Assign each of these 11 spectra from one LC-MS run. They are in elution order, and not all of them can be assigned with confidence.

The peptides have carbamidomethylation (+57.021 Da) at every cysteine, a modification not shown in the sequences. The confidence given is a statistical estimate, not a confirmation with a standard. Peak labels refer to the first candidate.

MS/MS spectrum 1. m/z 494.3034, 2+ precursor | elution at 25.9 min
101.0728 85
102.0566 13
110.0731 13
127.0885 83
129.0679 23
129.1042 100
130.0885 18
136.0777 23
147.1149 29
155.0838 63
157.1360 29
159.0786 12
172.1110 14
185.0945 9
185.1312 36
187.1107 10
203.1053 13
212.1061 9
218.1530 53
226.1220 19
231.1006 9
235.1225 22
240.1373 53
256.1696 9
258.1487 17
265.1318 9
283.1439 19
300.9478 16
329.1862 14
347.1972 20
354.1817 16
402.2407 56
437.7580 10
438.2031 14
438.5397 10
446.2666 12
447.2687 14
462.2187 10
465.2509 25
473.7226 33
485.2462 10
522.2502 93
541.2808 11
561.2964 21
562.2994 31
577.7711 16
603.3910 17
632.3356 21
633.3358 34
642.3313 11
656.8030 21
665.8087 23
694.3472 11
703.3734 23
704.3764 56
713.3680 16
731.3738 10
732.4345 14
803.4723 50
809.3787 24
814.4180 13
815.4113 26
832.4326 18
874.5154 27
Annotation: imm. E = 102.0566, y1-H2O = 129.1042, y1-NH3 = 130.0885, y1 = 147.1149, a2 = 157.1360, b2 = 185.1312, b3 = 256.1696, y8(2+) = 402.2407, y9(2+) = 437.7580, y6 = 603.3910, y7 = 732.4345, y8 = 803.4723, y9 = 874.5154
Best match: IAAEAISGKK - fair, 65%; else LAAEKINTK - speculative, 35%
More than one peptide fits the precursor and some of the fragments.

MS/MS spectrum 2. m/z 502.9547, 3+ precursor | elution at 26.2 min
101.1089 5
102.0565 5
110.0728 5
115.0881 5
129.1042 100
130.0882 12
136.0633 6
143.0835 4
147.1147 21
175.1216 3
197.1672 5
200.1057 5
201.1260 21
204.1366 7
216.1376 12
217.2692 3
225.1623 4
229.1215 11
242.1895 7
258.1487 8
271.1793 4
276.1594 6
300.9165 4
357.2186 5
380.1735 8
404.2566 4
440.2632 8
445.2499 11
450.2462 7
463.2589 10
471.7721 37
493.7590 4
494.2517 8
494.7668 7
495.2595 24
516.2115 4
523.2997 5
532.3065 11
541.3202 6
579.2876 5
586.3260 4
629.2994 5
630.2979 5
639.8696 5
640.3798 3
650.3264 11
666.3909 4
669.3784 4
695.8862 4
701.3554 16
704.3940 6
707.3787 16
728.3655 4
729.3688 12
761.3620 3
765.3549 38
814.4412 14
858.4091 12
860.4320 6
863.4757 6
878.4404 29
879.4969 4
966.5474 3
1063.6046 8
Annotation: imm. K = 101.1089, imm. E = 102.0565, imm. H = 110.0728, y1-H2O = 129.1042, y1-NH3 = 130.0882, y1 = 147.1147, a2 = 201.1260, y2 = 204.1366, b2 = 229.1215, internal-TVG = 258.1487, y4 = 404.2566, y8(2+) = 440.2632, b5-H2O = 523.2997, y10(2+) = 532.3065, y5 = 541.3202, y12(2+) = 639.8696, y6 = 669.3784, y13-NH3(2+) = 695.8862, y13(2+) = 704.3940, b7-H2O = 707.3787, y9 = 966.5474, y10 = 1063.6046
Best match: VESKPSPLQHTVGK - firm, 99%
Calculated monoisotopic mass: 1505.8202 Da; Matched intensity: 42%
Likely interfering peptide: KLDAEGM(ox)VK, charge 2, m/z 503.77; its peaks: b2 = 242.1895, b3 = 357.2186, y4 = 450.2462, y5 = 579.2876, y6 = 650.3264, b7 = 761.3620, y7 = 765.3549, b8 = 860.4320, y8 = 878.4404

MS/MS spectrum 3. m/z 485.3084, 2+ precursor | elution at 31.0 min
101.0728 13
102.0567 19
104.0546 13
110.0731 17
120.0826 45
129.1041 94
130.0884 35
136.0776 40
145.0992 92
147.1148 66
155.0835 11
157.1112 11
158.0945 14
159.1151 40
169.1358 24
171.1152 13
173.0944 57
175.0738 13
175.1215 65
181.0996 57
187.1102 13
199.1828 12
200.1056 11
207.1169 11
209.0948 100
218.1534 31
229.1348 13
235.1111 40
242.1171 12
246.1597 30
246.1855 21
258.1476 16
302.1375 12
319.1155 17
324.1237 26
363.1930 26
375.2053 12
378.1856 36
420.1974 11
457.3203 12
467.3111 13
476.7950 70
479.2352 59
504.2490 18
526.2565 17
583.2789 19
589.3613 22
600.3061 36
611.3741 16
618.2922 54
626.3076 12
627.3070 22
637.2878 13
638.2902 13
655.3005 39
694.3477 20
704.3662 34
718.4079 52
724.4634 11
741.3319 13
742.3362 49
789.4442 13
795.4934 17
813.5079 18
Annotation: y1-H2O = 157.1112, y1-NH3 = 158.0945, y1 = 175.1215, y2-NH3 = 229.1348, y2 = 246.1597, precursor-NH3(2+) = 476.7950, b7 = 611.3741, b8 = 724.4634, b9 = 795.4934, y9 = 813.5079
Best match: RGAVGAVLAR - good, 90%
Calculated monoisotopic mass: 968.5879 Da; Matched intensity: 14%
Likely interfering peptide: LKEDNPVEYSEK, charge 3, m/z 484.25; its peaks: y1 = 147.1148, y3 = 363.1930, y4 = 526.2565, b5 = 600.3061, y5 = 655.3005

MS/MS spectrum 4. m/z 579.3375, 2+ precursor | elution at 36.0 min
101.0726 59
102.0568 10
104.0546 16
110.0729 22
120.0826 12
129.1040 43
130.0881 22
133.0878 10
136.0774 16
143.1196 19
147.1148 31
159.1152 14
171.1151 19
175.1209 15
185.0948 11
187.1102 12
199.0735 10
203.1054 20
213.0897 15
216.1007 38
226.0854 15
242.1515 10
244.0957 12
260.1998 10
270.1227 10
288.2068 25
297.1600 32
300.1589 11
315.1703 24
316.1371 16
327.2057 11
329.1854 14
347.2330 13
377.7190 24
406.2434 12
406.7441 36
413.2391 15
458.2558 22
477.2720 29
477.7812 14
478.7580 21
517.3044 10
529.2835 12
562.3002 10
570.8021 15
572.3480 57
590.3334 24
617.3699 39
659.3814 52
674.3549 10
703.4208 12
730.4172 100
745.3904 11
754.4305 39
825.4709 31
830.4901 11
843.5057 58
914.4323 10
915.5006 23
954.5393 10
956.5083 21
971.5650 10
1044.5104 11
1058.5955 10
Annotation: imm. Q = 101.0726, y1-H2O = 129.1040, y1-NH3 = 130.0881, y1 = 147.1148, a2 = 159.1152, internal-SP = 185.0948, b2 = 187.1102, internal-SQ = 216.1007, internal-QL = 242.1515, y2 = 260.1998, b3-H2O = 297.1600, b3 = 315.1703, internal-SQL = 329.1854, y3 = 347.2330, y5 = 572.3480, y6 = 659.3814, y7 = 730.4172, y8 = 843.5057, y9-NH3 = 954.5393, y9 = 971.5650, y10 = 1058.5955
Best match: VSQLASPQSLK - firm, 99%
Calculated monoisotopic mass: 1156.6452 Da; Matched intensity: 46%; From protein: Penicillin-binding protein (CKN69_01585, A0A7Z8D0D1)
Likely interfering peptide: TTMAHSLELR, charge 2, m/z 579.81; its peaks: y1 = 175.1209, b2 = 203.1054, y2 = 288.2068, y5 = 617.3699, y6 = 754.4305, y7 = 825.4709, y8 = 956.5083

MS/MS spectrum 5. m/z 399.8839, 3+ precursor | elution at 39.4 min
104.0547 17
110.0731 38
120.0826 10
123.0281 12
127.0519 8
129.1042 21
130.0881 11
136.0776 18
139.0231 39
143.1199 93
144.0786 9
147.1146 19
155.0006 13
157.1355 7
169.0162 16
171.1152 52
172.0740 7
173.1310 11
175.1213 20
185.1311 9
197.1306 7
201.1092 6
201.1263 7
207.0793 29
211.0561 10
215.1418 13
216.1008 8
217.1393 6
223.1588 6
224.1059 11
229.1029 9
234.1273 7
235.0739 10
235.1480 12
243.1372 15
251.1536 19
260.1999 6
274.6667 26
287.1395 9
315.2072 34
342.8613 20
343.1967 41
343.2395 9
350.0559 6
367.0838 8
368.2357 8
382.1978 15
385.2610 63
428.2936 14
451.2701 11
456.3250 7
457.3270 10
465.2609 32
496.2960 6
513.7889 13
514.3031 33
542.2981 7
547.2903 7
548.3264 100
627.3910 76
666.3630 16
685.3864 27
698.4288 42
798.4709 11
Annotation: imm. M = 104.0547, imm. H = 110.0731, imm. Y = 136.0776, a2 = 144.0786, b2 = 172.0740, y1 = 175.1213, y4(2+) = 274.6667, y8(3+) = 342.8613, y5(2+) = 343.1967, internal-MLH = 382.1978, y3 = 451.2701, y7(2+) = 465.2609, y8(2+) = 513.7889, y9(2+) = 542.2981, y4 = 548.3264, y5 = 685.3864, y6 = 798.4709
Best match: NGPMLHPYLR - firm, 99%
Calculated monoisotopic mass: 1196.6124 Da; Matched intensity: 33%

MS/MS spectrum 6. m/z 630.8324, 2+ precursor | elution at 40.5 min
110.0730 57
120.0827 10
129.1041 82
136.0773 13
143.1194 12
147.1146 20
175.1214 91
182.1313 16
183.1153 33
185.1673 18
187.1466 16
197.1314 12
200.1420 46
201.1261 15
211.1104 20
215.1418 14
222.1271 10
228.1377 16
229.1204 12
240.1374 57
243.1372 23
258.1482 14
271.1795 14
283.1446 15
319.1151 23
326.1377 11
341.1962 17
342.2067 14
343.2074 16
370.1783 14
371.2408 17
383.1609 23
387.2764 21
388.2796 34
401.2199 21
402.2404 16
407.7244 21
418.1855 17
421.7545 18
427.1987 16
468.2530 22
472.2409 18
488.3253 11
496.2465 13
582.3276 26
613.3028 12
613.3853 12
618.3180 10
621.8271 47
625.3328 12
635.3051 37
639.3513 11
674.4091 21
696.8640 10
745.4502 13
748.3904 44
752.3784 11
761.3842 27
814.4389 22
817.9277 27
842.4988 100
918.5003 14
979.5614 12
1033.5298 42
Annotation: imm. H = 110.0730, y1-H2O = 129.1041, imm. Y = 136.0773, y1 = 147.1146, a2 = 200.1420, b2-NH3 = 211.1104, b2 = 228.1377, b3-NH3 = 326.1377, y3 = 341.1962, b4-NH3 = 383.1609, y4 = 472.2409, b5-NH3 = 496.2465, precursor-H2O(2+) = 621.8271, y5 = 635.3051, y6 = 748.3904, y8 = 918.5003, y9 = 1033.5298
Best match: QVDGIIYMGHK - firm, 99%
Calculated monoisotopic mass: 1259.6332 Da; Matched intensity: 34%
Likely interfering peptide: EKIEDNPSHPAWLVTR, charge 3, m/z 631.34; its peaks: y1 = 175.1214, b2 = 258.1482, y4 = 488.3253, y5 = 674.4091, y6 = 745.4502, y7 = 842.4988, y8 = 979.5614

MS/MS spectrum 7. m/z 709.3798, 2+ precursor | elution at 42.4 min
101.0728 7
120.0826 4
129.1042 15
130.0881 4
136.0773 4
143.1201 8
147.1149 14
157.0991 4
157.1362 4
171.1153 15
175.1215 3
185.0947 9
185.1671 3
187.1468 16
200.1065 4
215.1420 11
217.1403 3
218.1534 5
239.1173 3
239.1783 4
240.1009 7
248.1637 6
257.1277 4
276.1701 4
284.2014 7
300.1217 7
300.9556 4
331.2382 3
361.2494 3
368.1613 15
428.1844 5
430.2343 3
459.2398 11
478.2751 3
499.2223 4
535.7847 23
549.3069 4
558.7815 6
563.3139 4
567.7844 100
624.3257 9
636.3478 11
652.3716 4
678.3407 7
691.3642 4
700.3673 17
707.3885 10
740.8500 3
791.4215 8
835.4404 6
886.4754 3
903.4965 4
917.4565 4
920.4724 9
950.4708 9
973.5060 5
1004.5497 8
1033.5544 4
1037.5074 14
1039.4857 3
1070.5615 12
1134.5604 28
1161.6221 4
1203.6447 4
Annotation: imm. Q = 101.0728, y1-H2O = 129.1042, y1-NH3 = 130.0881, a2 = 143.1201, y1 = 147.1149, internal-PS-CO = 157.0991, b2 = 171.1153, internal-PS = 185.0947, internal-QA = 200.1065, y2 = 218.1534, b3 = 284.2014, internal-PSD = 300.1217, y3 = 331.2382, internal-PSDQ = 428.1844, y4 = 478.2751, internal-PSDQA = 499.2223, y11-CH4SO(2+) = 535.7847, y5 = 549.3069, y11-H2O(2+) = 558.7815, y11(2+) = 567.7844, y12(2+) = 624.3257, y6 = 636.3478, precursor-H2O(2+) = 700.3673, y7 = 707.3885, y8 = 835.4404, y9-CH4SO = 886.4754, y9 = 950.4708, y10-CH4SO = 973.5060, y10 = 1037.5074, y11-CH4SO = 1070.5615, y11 = 1134.5604
Best match: IGLPSDQASAM(ox)LAK - firm, 99%
Calculated monoisotopic mass: 1416.7283 Da; Matched intensity: 67%; From protein: Penicillin-binding protein (CKN69_12300, A0A7Z8CXM4)

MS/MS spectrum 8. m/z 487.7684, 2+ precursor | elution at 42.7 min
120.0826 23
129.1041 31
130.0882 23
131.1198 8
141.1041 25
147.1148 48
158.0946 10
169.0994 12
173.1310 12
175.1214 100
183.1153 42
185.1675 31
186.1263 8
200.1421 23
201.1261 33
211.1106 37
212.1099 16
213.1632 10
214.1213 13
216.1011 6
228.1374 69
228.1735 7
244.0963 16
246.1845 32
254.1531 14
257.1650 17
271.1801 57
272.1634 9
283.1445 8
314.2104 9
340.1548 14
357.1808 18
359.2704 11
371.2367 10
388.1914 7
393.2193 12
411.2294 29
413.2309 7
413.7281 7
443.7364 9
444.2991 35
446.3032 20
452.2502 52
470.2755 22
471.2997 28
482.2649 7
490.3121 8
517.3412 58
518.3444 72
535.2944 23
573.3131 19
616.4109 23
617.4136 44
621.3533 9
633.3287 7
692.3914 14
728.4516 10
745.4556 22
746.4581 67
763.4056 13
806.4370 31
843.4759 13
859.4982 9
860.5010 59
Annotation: y1-H2O = 129.1041, y1-NH3 = 130.0882, a2 = 141.1041, y1 = 147.1148, b2 = 169.0994, y2-H2O = 228.1735, y2 = 246.1845, b3 = 283.1445, y3 = 359.2704, y8-NH3(2+) = 443.7364, y8(2+) = 452.2502, y4 = 490.3121, y5 = 621.3533, y6 = 692.3914, y7 = 806.4370
Best match: APNAMMIVK - firm, 99%
Calculated monoisotopic mass: 973.5089 Da; Matched intensity: 21%

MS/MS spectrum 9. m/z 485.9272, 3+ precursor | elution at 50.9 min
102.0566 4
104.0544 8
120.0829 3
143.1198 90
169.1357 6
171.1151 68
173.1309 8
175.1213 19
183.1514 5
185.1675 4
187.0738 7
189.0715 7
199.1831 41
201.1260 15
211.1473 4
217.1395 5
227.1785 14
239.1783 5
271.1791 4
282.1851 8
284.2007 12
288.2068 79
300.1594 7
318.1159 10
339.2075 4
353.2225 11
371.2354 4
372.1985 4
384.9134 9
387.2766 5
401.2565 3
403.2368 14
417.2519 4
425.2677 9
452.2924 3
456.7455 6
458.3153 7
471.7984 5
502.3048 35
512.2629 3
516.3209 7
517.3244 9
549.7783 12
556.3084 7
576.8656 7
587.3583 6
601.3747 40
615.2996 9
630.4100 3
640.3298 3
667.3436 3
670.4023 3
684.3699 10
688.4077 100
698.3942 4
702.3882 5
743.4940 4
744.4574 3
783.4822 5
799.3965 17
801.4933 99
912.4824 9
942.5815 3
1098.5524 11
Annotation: imm. E = 102.0566, imm. M = 104.0544, y1 = 175.1213, a2 = 199.1831, b2 = 227.1785, y2-NH3 = 271.1791, y2 = 288.2068, internal-GEL = 300.1594, internal-MGE = 318.1159, y3 = 425.2677, y7(2+) = 456.7455, y8-H2O(2+) = 512.2629, y9(2+) = 549.7783, y4 = 556.3084, y10(2+) = 615.2996, y5-NH3 = 667.3436, y5 = 684.3699, y6 = 799.3965, y7 = 912.4824, y9 = 1098.5524
Best match: ILMGELDQMHLR - firm, 99%
Calculated monoisotopic mass: 1454.7374 Da; Matched intensity: 30%
Likely interfering peptide: AVLSVVDLR, charge 2, m/z 486.30; its peaks: b2 = 171.1151, b3 = 284.2007, b4 = 371.2354, y3 = 403.2368, y4 = 502.3048, y5 = 601.3747, y6 = 688.4077, y7 = 801.4933

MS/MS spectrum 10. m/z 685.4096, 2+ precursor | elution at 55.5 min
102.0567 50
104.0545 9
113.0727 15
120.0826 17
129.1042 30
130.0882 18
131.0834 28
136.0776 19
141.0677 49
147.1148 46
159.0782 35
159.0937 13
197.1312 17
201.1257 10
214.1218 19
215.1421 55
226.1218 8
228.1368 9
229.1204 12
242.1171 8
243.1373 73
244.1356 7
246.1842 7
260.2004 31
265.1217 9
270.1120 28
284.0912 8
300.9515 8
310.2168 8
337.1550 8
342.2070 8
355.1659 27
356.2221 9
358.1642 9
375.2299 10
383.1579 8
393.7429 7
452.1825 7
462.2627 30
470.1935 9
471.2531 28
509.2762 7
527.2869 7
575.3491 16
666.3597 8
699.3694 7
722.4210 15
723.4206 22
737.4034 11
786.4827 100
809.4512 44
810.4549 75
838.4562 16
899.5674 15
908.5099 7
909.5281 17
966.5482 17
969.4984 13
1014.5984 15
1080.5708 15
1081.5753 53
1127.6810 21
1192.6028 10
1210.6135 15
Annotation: imm. E = 102.0567, y1-H2O = 129.1042, y1-NH3 = 130.0882, y1 = 147.1148, a2 = 215.1421, b2 = 243.1373, y2 = 260.2004, internal-LDI = 342.2070, b3 = 356.2221, internal-ELD = 358.1642, y7(2+) = 393.7429, b4 = 471.2531, internal-PQTSI = 527.2869, y7 = 786.4827, b7 = 809.4512, y8 = 899.5674, y9 = 1014.5984, y10 = 1127.6810
Best match: LELDIPQTSIIK - firm, 99%
Calculated monoisotopic mass: 1368.7864 Da; Matched intensity: 42%; From protein: Ribonuclease HII (rnhB, A0A2R8A097)

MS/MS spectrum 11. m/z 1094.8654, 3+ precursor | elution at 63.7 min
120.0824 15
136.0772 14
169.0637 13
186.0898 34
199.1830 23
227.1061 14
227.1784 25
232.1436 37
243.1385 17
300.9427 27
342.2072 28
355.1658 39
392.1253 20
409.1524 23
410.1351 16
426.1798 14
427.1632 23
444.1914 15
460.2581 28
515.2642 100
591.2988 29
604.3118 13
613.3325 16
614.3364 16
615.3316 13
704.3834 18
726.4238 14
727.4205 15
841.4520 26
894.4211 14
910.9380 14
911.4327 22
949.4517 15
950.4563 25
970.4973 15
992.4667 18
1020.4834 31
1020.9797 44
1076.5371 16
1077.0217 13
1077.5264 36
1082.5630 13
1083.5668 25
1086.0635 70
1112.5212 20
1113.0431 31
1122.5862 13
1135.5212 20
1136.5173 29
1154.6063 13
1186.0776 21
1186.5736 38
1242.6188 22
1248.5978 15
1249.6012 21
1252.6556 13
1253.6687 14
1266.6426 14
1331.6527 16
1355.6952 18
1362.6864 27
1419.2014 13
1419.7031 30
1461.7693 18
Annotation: imm. F = 120.0824, imm. Y = 136.0772, b2-NH3 = 169.0637, b2 = 186.0898, internal-PEQ = 355.1658, b5-H2O = 426.1798, b5-NH3 = 427.1632, b5 = 444.1914, y4 = 460.2581, y5 = 591.2988, y6 = 704.3834, y7 = 841.4520, y16(2+) = 910.9380, b9 = 911.4327, y8 = 970.4973, y17(2+) = 992.4667, y18(2+) = 1020.9797, y19(2+) = 1077.5264, y9 = 1083.5668, b11-NH3 = 1112.5212, y20(2+) = 1113.0431, y10 = 1154.6063, y21(2+) = 1186.5736, b12 = 1242.6188, y12 = 1355.6952
Best match: GQGSNPEQLFALGYSACFNSALEHIMGQQK - good, 90%
Calculated monoisotopic mass: 3281.5234 Da; Matched intensity: 40%
Likely interfering peptide: EIVVGDIVLLDAGDYVPADGR, charge 2, m/z 1093.58; its peaks: y2 = 232.1436, b2 = 243.1385, b3 = 342.2072, y5 = 515.2642, y6 = 614.3364, y9 = 949.4517, y10 = 1020.4834, y11 = 1135.5212, y12 = 1248.5978

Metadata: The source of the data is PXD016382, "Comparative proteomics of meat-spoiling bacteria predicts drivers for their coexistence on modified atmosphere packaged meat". Sample conditions: material: bacterial cells; medium: meat simulation medium; time: exponential growth phase. Enzymatic digestion was performed using trypsin. Data were collected with HCD fragmentation on Q Exactive HF-X.